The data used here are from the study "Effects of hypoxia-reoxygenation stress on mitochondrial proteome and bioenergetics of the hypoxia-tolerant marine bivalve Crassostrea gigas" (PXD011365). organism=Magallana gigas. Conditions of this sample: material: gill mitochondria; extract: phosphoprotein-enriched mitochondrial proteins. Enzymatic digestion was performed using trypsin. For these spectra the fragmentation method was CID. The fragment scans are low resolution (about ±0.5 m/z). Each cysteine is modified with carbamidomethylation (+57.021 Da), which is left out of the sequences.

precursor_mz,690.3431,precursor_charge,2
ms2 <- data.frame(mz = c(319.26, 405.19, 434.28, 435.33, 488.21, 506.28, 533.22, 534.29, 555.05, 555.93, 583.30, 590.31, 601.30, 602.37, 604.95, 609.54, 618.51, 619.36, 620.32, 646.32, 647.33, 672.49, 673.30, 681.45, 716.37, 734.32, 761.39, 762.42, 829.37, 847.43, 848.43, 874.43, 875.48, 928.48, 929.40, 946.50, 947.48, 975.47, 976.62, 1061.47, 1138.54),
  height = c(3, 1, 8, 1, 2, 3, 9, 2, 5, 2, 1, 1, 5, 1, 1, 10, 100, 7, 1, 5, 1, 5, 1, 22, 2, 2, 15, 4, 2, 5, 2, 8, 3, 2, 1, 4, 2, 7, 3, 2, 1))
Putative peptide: GSPYTLDIVDSGR, probability 99%
Mass error: -0.9 ppm; Stretches of unproven order: G1-S2, P3-Y4, S11-R13
Interpreted peaks:
319.26  y3
434.28  y4
435.33  y4 M+1
506.28  b5
533.22  y5
534.29  y5 M+1
601.30  b6-H2O
602.37  b6-H2O M+1
609.54  y11-H2O^2
618.51  y11^2
619.36  b6
620.32  b6 M+1
646.32  y6
647.33  y6 M+1
681.45  parent-H2O^2
716.37  b7-H2O
734.32  b7
761.39  y7
762.42  y7 M+1
847.43  b8
848.43  b8 M+1
874.43  y8
875.48  y8 M+1
928.48  b9-H2O
929.40  b9-H2O M+1
946.50  b9
947.48  b9 M+1
975.47  y9
976.62  y9 M+1